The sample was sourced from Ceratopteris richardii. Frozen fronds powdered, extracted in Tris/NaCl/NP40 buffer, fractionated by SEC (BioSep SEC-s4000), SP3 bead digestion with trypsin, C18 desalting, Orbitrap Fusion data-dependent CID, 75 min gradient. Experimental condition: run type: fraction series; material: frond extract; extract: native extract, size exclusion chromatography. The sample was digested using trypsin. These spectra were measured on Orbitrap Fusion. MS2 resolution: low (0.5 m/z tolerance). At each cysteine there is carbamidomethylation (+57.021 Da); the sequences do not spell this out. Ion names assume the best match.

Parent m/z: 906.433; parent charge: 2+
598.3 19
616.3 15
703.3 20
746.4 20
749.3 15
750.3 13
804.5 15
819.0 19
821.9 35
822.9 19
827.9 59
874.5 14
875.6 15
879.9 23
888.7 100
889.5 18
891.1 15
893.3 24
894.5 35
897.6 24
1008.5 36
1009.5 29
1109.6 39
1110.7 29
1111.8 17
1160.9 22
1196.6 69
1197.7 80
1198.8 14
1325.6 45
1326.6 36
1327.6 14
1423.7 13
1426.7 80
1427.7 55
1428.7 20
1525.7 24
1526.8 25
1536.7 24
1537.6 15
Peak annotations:
y6: 746.4
y7: 893.3
y8: 1008.5
y9: 1109.6
y10: 1196.6
y11: 1325.6
y12: 1426.7
y13: 1525.7
y14++: 827.9
b6: 616.3
b7: 703.3
b8: 804.5
b13: 1423.7
b14: 1536.7
y7-H2O: 875.6
b6-H2O: 598.3
precursor-H2O++: 897.6
y8 isotope: 1009.5
y9 isotope: 1110.7
y11 isotope: 1326.6
y12 isotope: 1427.7
y13 isotope: 1526.8
b14 isotope: 1537.6
Assignment: SAQVTESTDFDELIEK - 0.99
Modifications: none
Elemental formula: C77H122N18O32
Theoretical neutral mass: 1810.8473 Da